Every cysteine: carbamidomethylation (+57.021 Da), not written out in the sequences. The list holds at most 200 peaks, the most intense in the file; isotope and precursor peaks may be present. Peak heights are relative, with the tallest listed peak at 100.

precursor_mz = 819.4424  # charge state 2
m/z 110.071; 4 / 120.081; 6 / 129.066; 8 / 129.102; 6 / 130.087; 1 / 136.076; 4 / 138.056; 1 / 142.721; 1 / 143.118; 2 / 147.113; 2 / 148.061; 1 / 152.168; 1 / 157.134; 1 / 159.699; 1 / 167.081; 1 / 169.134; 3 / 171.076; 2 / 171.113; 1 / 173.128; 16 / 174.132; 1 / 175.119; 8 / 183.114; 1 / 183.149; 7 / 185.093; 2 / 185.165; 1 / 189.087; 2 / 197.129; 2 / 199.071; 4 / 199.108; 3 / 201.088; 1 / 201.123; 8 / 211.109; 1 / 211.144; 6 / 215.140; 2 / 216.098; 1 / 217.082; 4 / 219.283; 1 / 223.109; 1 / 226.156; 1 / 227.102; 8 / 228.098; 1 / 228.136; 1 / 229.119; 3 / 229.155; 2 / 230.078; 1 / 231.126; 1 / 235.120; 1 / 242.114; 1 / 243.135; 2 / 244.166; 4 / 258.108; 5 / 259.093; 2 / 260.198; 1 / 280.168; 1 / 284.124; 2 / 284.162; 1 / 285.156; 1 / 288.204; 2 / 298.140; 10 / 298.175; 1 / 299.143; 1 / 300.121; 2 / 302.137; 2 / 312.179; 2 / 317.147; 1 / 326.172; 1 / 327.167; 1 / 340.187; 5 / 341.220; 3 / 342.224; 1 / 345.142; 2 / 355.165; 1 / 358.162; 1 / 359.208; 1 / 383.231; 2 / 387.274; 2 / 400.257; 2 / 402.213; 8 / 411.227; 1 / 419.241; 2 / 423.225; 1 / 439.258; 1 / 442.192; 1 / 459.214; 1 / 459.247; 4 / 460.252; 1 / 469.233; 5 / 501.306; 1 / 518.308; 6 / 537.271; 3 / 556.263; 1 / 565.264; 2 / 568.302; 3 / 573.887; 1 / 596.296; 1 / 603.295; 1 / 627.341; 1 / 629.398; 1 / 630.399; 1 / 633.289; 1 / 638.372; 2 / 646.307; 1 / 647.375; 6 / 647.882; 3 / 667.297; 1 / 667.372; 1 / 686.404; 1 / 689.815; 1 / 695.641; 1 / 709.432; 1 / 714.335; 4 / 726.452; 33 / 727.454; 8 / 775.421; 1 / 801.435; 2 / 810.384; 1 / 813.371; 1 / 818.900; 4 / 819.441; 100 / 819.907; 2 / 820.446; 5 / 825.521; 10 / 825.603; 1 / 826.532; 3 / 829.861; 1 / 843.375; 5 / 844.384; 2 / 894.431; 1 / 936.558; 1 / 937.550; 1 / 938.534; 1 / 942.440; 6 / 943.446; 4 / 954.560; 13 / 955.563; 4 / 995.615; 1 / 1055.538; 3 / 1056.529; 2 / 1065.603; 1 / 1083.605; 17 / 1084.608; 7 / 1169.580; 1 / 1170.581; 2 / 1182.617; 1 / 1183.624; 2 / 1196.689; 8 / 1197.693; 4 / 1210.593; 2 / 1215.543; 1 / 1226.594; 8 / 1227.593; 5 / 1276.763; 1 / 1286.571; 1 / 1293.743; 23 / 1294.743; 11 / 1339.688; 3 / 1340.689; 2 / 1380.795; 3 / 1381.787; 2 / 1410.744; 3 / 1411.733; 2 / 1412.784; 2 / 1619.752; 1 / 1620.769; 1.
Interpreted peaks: 129.066 -> b2+; 175.119 -> y1+; 258.108 -> b3+; 280.168 -> internal SPL-H2O; 288.204 -> y2+; 298.175 -> internal SPL; 317.147 -> a4+; 326.172 -> internal EVP; 340.187 -> internal PLE; 345.142 -> b4+; 358.162 -> internal EEV; 387.274 -> y3+; 439.258 -> internal EVPL; 442.192 -> b5+; 469.233 -> internal PLEE; 537.271 -> b6-H2O+; 568.302 -> internal PLEEV; 629.398 -> y5+; 630.399 -> y5+ iso1; 638.372 -> y11-H2O++; 647.375 -> y11++; 647.882 -> y11++ iso1; 709.432 -> y6-NH3+; 726.452 -> y6+; 727.454 -> y6+ iso1; 813.371 -> b8+; 819.441 -> precursor++; 825.521 -> y7+; 936.558 -> y8-H2O+; 954.560 -> y8+; 955.563 -> y8+ iso1; 1065.603 -> y9-H2O+; 1083.605 -> y9+; 1084.608 -> y9+ iso1; 1196.689 -> y10+; 1197.693 -> y10+ iso1; 1293.743 -> y11+; 1294.743 -> y11+ iso1
Match: GAESPLEEVPLEVLR 99%
Modified residues: none | Matched intensity: 51% | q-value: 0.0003 | Cleavage: one end was not made by the enzyme | Stretches of unproven order: G1-A2, L11-E12

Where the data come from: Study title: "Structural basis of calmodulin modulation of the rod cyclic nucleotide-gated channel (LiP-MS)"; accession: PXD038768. Organism(s): Bos taurus. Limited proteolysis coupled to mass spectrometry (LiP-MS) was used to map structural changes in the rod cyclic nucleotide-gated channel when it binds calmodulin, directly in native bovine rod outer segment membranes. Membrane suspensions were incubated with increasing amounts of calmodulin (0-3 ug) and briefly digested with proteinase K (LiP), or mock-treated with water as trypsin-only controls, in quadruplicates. The sample: material: rod outer segment membranes. Digestion of the proteins employed trypsin. Measured on Orbitrap Exploris 480 (HCD).